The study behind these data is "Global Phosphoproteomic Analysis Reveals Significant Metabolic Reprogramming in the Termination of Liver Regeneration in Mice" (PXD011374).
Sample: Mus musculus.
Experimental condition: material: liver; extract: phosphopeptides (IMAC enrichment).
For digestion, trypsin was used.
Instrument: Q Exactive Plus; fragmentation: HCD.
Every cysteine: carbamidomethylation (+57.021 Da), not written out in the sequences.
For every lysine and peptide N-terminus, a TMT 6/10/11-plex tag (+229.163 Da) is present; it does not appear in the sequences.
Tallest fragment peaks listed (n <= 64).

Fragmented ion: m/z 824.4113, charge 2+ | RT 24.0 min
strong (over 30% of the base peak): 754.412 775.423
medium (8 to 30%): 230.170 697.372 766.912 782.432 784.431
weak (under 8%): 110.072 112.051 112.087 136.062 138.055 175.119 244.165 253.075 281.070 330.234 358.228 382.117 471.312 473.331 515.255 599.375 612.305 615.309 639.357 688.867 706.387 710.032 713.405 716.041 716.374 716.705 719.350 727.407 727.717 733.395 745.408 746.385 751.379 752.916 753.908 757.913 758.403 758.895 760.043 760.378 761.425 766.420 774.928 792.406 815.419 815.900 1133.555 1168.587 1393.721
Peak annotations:
- 175.119: y1 +R
- 515.255: y5
- 358.228: b1 +Q
- 471.312: b2 +L
- 599.375: b3 +Q
- 713.405: b4 +N
- 1133.555: b7 +S(+79.97)PR
- 751.379: y7-NH3
- 782.432: b5-H3PO4
- 330.234: a1
- 775.423: precursor-H3PO4(2+)
- 815.419: precursor-H2O(2+)
- 815.900: precursor-NH3(2+)
- 112.087: Imm-R-NH3
- 230.170: tag ion
Likeliest peptide: QLQNS(+79.97)PRPGGER
Estimated confidence: 99%
Mods: phosphorylation on S5; Molecular formula: C62[13C]4H112N22[15N]O24P; Matched intensity: 48%; Bond coverage: 6 of 11; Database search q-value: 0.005; Protein match: Pleckstrin homology domain containing, family G (with RhoGef domain) member 1 (Plekhg1, A0A5F8MPP0); Protein positions: 715-726; Measured neutral mass: 1646.808 Da; Residues the ladder does not order: S5-R7, P8-E11